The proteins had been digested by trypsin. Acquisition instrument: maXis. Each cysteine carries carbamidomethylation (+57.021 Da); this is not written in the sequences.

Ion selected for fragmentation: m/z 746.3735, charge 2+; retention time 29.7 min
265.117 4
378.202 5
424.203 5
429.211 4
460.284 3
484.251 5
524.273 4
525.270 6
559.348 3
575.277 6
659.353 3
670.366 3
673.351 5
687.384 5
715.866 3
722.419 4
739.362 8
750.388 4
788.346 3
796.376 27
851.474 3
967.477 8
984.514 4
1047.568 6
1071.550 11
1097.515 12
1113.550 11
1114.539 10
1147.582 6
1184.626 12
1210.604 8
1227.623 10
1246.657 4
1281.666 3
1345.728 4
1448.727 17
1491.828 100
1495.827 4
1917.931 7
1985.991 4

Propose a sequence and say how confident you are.
TYLFK(+43.01)GSQYWR
Reliability: very likely

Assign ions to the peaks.
265.117: b2
378.202: b3
525.270: b4
739.362: y5
796.376: y6
967.477: y7
1097.515: y8-NH3
1113.550: b9-H2O
1114.539: y8
1210.604: y9-NH3
1227.623: y9

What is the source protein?
Vitronectin (VTN, P04004), residues 219 to 229.